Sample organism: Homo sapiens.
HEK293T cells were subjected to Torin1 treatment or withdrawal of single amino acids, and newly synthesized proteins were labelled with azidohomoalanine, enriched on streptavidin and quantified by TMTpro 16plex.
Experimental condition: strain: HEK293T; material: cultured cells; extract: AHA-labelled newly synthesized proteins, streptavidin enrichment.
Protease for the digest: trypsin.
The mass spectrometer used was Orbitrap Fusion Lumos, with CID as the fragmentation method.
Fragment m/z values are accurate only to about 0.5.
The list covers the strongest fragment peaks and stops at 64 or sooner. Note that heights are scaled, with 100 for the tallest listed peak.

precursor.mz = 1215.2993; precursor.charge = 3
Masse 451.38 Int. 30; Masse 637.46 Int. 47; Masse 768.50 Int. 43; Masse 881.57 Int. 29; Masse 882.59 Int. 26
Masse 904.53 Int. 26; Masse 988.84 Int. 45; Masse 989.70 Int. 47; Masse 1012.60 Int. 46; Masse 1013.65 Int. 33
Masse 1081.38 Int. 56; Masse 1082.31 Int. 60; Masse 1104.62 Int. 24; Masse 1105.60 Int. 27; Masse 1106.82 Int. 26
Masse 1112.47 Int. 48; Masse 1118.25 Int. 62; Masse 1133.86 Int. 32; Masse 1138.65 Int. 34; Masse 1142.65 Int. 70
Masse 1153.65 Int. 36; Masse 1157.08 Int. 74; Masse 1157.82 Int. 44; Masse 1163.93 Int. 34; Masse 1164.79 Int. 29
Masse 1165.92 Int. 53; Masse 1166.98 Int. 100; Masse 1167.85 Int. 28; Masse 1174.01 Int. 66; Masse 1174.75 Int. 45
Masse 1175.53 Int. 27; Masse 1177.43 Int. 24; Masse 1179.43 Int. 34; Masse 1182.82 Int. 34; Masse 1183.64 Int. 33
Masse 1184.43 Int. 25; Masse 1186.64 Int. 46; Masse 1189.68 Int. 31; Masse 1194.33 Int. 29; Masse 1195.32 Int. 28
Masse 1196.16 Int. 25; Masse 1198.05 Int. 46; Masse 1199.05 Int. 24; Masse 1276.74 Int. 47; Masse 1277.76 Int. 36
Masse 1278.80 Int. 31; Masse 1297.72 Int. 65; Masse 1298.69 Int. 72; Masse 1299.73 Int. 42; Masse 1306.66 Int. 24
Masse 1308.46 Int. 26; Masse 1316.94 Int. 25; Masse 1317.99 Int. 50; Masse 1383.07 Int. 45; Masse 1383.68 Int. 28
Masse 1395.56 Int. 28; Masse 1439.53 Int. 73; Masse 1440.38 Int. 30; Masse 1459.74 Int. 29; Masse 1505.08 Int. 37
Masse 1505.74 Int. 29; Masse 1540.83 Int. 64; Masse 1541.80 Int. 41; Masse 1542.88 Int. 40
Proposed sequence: [+304.2071]-STNLLAAETASLEEQLQGWGEVMLMADK[+304.2071]
Conf.: highly likely
Chemical formula: C146[13C]14H261N35[15N]4O52S2
Theoretical neutral mass: 3642.8770 Da
Share of listed intensity explained: 29%
Bonds covered: 12 of 27
Organism: Homo sapiens
What each peak is:
- y1+, 451.38
- y3+, 637.46
- y4+, 768.50
- y5+, 881.57
- y6+, 1012.60
- y9+, 1297.72
- y11+, 1540.83
- b6+, 904.53
- b8+, 1104.62
- b10+, 1276.74
- b16++, 988.84
- b18++, 1081.38
- b19++, 1174.01
- b22++, 1316.94
- b12-NH3+, 1459.74
- y6+ isotope, 1013.65
- b10+ isotope, 1277.76
- y11+ isotope, 1541.80